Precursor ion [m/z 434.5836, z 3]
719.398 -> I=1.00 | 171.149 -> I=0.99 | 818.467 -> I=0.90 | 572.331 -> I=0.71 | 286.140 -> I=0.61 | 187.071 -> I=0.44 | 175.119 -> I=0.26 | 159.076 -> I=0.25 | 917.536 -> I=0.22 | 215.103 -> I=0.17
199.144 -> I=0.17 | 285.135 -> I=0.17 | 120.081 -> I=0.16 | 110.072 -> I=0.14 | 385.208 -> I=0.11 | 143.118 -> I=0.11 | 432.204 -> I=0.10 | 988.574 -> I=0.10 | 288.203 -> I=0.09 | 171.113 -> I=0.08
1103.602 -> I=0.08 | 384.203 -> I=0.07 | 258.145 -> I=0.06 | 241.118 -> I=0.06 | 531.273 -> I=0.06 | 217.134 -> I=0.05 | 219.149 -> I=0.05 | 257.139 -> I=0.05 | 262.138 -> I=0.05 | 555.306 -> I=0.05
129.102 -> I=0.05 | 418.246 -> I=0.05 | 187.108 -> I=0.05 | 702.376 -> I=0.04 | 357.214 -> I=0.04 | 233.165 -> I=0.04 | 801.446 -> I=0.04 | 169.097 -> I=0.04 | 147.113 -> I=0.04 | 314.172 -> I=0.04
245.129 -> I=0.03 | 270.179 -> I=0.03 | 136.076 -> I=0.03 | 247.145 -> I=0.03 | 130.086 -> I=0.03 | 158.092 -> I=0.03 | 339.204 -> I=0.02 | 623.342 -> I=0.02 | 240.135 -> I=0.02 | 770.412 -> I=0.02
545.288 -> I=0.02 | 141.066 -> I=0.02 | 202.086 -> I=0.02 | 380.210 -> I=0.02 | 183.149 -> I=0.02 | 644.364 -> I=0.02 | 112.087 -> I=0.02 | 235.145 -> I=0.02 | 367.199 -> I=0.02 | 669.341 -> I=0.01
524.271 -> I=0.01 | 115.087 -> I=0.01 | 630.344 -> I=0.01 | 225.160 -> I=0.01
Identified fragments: 175.12 y1 +R, 288.20 y2 +I, 572.33 y4 +HF, 719.40 y5 +F, 818.47 y6 +V, 917.54 y7 +V, 988.57 y8 +A, 1103.60 y9 +D, 199.14 b2 +VV, 314.17 b3 +D, 385.21 b4 +A, 158.09 y1-NH3, 418.25 y3-NH3, 555.31 y4-NH3, 702.38 y5-NH3, 801.45 y6-NH3, 367.20 b4-H2O, 171.15 a2, 357.21 a4, 143.12 int AV-CO, 159.08 int DA-CO, 171.11 int AV, 187.07 int DA, 187.11 int VD-CO, 215.10 int VD, 219.15 int VF-CO, 247.15 int VF, 257.14 int FH-CO, 270.18 int AVV, 285.14 int FH, 286.14 int VDA, 384.20 int VFH, 432.20 int FHF, 531.27 int VFHF, 545.29 int FHFI, 110.07 immonium H, 112.09 immonium R-NH3, 120.08 immonium F
ID: VVDAVVFHFIR [99%]
PTMs: none
Elemental formula: C63H96N16O14
Precursor mass error: -0.2 ppm
Matched intensity: 91%
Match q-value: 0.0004
Measured neutral mass: 1300.729 Da
Stretches of unproven order: H8-F9

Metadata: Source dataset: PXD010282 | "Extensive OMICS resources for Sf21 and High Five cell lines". Species in the dataset: Spodoptera frugiperda and Trichoplusia ni. The sample: strain: Sf21; material: cells; extract: tryptic peptides, high pH reversed-phase prefractionated; method: MaxQuant Andromeda peak list, HCD FTMS. The proteins had been digested by trypsin. Note that fragments of known charge are reported as if singly charged.